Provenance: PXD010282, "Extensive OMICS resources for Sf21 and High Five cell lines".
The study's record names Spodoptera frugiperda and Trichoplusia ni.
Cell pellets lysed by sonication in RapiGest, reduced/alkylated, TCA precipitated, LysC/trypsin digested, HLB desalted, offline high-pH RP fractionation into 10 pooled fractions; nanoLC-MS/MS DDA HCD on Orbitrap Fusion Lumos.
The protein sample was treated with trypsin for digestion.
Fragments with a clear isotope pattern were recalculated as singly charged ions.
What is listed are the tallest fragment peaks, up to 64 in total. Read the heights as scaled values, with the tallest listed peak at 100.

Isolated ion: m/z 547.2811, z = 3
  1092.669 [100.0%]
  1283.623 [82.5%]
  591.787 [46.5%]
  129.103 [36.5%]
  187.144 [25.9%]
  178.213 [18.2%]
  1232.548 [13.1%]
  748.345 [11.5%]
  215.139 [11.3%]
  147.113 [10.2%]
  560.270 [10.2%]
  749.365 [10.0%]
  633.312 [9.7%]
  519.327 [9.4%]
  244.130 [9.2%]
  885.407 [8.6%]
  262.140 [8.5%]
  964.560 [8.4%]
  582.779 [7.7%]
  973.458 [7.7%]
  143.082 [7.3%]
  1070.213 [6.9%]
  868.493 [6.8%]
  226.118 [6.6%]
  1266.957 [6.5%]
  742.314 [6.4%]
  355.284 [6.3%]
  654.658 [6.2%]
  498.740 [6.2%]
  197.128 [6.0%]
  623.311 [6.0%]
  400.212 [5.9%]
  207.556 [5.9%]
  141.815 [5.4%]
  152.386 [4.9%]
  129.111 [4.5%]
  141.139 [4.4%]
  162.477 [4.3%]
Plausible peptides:
  AATITPLSHSTPSNDK [secure]
Mods: none
Calculated monoisotopic mass: 1638.8213 Da
Bond coverage: 9 of 15
Source protein: Uncharacterized protein LOC113495989 isoform X1 (LOC113495989, A0A7E5VRB3)
Protein positions: 1111-1126
Organism: Trichoplusia ni
Assignments:
129.103	y1-H2O
143.082	b2
147.113	y1
226.118	b3-H2O
244.130	b3
262.140	y2
560.270	y5
591.787	y11++
633.312	y12-H2O++
748.345	y7
885.407	y8
1283.623	y12